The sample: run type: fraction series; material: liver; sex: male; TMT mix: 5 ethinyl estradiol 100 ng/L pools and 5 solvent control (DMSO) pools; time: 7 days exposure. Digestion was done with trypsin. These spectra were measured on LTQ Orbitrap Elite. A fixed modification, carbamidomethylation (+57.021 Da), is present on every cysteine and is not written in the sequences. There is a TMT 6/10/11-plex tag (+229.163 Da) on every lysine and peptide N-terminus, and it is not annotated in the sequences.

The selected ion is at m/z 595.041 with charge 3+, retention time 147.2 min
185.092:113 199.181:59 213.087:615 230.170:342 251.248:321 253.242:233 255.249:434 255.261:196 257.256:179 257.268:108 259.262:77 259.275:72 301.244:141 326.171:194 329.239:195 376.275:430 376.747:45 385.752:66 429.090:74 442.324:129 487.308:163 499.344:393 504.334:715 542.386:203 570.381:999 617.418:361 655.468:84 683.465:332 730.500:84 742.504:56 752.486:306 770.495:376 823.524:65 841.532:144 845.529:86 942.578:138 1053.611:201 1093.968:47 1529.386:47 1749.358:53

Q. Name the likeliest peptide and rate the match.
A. VLGAISAPDLIQK (0.99)

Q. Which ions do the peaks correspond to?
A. int PD-CO = 185.092, int PD = 213.087, tag ion = 230.170, a1 = 301.244, int PDL = 326.171, b1 = 329.239, y1 = 376.275, b2 = 442.324, y2-NH3 = 487.308, b3 = 499.344, y2 = 504.334, a4 = 542.386, b4 = 570.381, y3 = 617.418, a5 = 655.468, b5 = 683.465, y4 = 730.500, a6 = 742.504, b6-H2O = 752.486, b6 = 770.495, b7-H2O = 823.524, b7 = 841.532, y5 = 845.529, y6 = 942.578, b9 = 1053.611

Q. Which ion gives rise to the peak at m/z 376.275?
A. You are looking at y1 at m/z 376.275, which corresponds to the last residue (K), charge 1+.